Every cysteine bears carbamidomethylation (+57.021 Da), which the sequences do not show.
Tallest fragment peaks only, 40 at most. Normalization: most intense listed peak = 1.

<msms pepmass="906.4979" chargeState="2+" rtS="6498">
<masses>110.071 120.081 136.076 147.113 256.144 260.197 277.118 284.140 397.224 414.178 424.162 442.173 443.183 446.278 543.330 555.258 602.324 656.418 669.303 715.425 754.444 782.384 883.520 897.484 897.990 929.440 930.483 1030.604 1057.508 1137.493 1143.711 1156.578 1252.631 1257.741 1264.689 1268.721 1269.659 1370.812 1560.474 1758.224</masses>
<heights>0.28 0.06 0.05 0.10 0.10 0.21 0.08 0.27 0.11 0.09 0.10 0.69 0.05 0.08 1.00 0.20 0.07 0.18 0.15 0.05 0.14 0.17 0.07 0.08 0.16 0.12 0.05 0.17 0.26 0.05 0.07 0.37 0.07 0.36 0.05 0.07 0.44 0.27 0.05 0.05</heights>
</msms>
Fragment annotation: 147.113 [y1 +K], 260.197 [y2 +L], 446.278 [y3 +W], 543.330 [y4 +P], 656.418 [y5 +L], 1030.604 [y8 +FQV], 1143.711 [y9 +L], 1257.741 [y10 +N], 1370.812 [y11 +I], 754.444 [y12²⁺ +H], 442.173 [b3 +[+42.0106]-DFH], 555.258 [b4 +I], 669.303 [b5 +N], 782.384 [b6 +L], 929.440 [b7 +F], 1057.508 [b8 +Q], 1156.578 [b9 +V], 1269.659 [b10 +L], 424.162 [b3-H2O], 1252.631 [b10-NH3], 277.118 [a2], 414.178 [a3], 897.484 [parent-H2O²⁺], 897.990 [parent-NH3²⁺], 256.144 [int. PW-CO], 284.140 [int. PW], 397.224 [int. LPW], 110.071 [Imm-H], 120.081 [Imm-F]
Leading candidate: [+42.0106]-DFHINLFQVLPWLK [very high, 99%]
Formula: C90H130N20O20
Calculated monoisotopic mass: 1810.9770 Da
Precursor error: +2.3 ppm
Organism: Homo sapiens
Precursor neutral mass: 1810.981 Da
Order not fixed by the main ion series: D1-F2

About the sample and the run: The sample derives from Homo sapiens. Proteolytic enzyme: trypsin. Fragmentation mode: HCD.